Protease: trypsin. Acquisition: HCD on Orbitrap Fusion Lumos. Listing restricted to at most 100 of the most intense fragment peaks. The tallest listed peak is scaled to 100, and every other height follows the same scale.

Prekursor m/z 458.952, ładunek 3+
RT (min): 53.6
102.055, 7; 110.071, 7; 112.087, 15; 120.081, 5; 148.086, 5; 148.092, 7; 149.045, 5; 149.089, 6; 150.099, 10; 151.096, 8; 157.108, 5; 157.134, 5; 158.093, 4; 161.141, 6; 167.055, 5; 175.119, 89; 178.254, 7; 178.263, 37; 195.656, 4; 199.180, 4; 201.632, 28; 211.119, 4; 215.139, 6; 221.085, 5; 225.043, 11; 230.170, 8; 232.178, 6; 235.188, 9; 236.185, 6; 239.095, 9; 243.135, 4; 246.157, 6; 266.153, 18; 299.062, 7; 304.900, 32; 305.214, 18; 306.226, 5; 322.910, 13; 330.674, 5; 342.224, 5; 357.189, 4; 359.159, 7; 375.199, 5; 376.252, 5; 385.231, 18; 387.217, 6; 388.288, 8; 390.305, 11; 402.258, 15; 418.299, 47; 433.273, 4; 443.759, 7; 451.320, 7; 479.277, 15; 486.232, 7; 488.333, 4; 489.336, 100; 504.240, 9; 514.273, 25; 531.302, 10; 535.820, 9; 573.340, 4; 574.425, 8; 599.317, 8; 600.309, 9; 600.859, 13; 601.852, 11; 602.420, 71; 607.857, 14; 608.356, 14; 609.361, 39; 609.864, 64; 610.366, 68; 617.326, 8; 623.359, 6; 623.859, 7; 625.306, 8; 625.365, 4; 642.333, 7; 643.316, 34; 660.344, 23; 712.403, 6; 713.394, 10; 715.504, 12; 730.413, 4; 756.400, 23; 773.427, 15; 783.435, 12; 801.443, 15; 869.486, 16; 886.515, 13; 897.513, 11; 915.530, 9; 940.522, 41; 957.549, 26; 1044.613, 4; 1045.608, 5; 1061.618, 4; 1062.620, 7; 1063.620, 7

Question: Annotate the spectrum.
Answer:
102.055,imm. E
112.087,imm. R-NH3
157.108,y1-H2O+
158.093,y1-NH3+
175.119,y1+
201.632,y3++
215.139,int(LE-CO)
243.135,int(LE)
266.153,y4++
305.214,cleaved tag
330.674,y5++
357.189,int(EAR)
385.231,y3-NH3+
387.217,y6++
390.305,a1+
402.258,y3+
418.299,b1+
443.759,y7++
479.277,y8++
486.232,int(EEAR)
489.336,b2+
514.273,y4-NH3+
531.302,y4+
574.425,a3+
602.420,b3+
642.333,y5-H2O+
643.316,y5-NH3+
660.344,y5+
715.504,b4+
756.400,y6-NH3+
773.427,y6+
869.486,y7-NH3+
886.515,y7+
940.522,y8-NH3+
957.549,y8+

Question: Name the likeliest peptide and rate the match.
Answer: (tmtpro)-IALLEEARR
Assignment confidence: confident, 99%
Other contenders: none close